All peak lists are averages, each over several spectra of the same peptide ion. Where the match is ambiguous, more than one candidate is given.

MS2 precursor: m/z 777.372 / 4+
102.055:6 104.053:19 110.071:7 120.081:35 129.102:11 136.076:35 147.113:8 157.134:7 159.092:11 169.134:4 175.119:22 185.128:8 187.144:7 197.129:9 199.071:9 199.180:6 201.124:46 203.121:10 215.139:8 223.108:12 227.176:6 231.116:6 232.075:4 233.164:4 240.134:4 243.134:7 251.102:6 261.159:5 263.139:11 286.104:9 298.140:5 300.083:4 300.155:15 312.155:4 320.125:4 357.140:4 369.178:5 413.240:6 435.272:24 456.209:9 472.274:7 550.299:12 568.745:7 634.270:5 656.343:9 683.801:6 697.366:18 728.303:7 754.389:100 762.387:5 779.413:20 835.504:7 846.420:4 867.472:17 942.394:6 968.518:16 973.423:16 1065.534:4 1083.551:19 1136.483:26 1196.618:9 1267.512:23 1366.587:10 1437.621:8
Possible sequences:
- DIDENRTEYMVASESVALDTLGFDFLR, 99%
Modified residues: none | Molecular formula: C135H208N34O48S | Calculated monoisotopic mass: 3105.4601 Da | Share of listed intensity explained: 68%
Peak labels: {"754.389": "y6", "201.124": "a2", "136.076": "immonium Y", "120.081": "immonium F", "1136.483": "b9", "435.272": "y3", "175.119": "y1", "104.053": "immonium M", "1083.551": "y9", "697.366": "y5", "867.472": "y7", "973.423": "b8", "968.518": "y8", "300.155": "internal-ALD", "550.299": "y4", "1366.587": "b11", "203.121": "internal-MV-CO", "197.129": "internal-TL-H2O", "1437.621": "b12", "185.128": "internal-AL", "215.139": "internal-TL", "568.745": "b9^2", "157.134": "internal-AL-CO", "187.144": "internal-TL-CO", "231.116": "internal-MV", "683.801": "b11^2", "102.055": "immonium E", "634.270": "b10^2", "261.159": "internal-FL", "1065.534": "y9-H2O", "320.125": "internal-GFD", "233.164": "internal-FL-CO"}

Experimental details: The sample was prepared from Escherichia coli. How were the ions fragmented? By HCD.